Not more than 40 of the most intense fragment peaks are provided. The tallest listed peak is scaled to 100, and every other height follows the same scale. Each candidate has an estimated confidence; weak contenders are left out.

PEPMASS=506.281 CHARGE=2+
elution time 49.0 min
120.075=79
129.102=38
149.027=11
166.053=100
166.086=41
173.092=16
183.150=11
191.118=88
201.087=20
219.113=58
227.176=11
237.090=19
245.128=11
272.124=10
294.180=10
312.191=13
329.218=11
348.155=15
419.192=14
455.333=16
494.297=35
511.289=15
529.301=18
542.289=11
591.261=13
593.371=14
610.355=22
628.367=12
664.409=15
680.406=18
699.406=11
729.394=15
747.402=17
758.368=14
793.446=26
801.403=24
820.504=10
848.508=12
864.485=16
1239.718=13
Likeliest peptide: FAEAVKTVF
How sure: very strong
PTMs: none | Elemental formula: C49H74N10O13 | Calculated monoisotopic mass: 1010.5437 Da | Cleavages seen: 7 of 8 | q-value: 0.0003 | Source protein: Protein mono-ADP-ribosyltransferase PARP14 (PARP14, Q460N5) | Location: 970-978 | Precursor neutral mass: 1010.547 Da
Peak assignments: 166.086 [y1 +F], 494.297 [y4 +KTV], 593.371 [y5 +V], 664.409 [y6 +A], 793.446 [y7 +E], 864.485 [y8 +A], 219.113 [b2 +FA], 348.155 [b3 +E], 419.192 [b4 +A], 747.402 [b7 +VKT], 729.394 [b7-H2O], 191.118 [a2], 272.124 [int(AEA)], 329.218 [int(VKT)]

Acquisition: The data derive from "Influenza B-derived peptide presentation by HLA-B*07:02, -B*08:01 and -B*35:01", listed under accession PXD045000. The material is from Homo sapiens. Sample conditions: strain: C1R.B*35:01; material: B-lymphoblastoid cells; genotype: transfected with HLA-B*35:01; treatment: uninfected; extract: HLA class I peptides immunopurified with W6/32 antibody; fraction: pool 1. No protease was used to prepare these peptides. Analysis was carried out on Q Exactive.